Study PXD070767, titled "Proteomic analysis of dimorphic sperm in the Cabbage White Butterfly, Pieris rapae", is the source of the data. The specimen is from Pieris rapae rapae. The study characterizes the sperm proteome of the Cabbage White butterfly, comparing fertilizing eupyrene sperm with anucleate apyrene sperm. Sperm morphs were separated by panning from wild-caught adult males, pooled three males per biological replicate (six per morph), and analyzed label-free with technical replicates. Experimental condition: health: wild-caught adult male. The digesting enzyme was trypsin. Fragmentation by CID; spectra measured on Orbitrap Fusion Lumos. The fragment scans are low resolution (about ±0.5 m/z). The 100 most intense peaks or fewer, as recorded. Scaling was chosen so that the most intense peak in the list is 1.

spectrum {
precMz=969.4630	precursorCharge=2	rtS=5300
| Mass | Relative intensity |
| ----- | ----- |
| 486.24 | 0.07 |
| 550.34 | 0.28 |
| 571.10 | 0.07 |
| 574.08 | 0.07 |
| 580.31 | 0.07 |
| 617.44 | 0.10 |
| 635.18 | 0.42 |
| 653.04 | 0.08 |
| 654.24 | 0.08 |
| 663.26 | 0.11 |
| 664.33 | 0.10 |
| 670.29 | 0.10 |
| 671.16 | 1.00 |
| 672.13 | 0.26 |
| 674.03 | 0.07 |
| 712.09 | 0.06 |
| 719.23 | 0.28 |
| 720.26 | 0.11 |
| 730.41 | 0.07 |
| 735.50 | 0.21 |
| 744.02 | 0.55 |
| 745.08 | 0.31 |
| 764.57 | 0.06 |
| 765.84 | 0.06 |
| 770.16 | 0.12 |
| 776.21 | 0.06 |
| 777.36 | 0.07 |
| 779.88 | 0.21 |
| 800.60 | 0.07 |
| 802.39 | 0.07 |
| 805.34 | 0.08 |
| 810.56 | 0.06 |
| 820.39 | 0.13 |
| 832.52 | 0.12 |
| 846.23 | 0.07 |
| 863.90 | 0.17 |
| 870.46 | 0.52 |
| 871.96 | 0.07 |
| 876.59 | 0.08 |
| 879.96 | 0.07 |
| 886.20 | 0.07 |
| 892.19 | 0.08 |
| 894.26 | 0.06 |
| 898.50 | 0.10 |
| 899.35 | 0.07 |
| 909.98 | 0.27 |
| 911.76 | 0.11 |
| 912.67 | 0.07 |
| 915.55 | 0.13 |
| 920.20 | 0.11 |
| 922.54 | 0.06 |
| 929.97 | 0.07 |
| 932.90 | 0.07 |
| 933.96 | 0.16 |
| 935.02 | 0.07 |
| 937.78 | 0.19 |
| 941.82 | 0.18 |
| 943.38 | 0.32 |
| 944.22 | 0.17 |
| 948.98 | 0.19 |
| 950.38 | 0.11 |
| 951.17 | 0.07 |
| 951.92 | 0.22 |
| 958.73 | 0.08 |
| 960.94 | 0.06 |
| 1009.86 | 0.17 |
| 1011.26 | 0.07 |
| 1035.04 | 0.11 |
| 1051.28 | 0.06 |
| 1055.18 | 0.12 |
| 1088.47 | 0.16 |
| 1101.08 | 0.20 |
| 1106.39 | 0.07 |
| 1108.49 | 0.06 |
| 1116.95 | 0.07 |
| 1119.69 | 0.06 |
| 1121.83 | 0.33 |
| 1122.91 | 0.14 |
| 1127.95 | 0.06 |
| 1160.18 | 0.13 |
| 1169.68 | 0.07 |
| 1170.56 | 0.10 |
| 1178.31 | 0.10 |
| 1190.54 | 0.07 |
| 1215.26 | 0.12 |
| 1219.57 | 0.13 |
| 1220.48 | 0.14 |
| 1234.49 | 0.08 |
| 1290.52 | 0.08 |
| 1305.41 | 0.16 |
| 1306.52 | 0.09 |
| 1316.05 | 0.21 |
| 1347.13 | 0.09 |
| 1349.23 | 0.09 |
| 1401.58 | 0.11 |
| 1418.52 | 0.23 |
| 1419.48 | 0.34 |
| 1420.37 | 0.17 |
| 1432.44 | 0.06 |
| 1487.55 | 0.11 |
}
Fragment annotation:
y(7) 832.52
b(10) 1106.39
b(12) +IA 1290.52
a(7) 805.34
y(6) or b(6) 719.23
b(10)-H2O or y(10)-NH3 1088.47
y(11) or b(11) 1219.57
b(13)-H2O or y(13)-H2O 1401.58
y(13) or b(13) 1419.48
Top hit: (cam)-AVC(cam)MLSNTTAIAEAWSR
Certainty: long shot
Next best: none found
Measured neutral mass: 1936.911 Da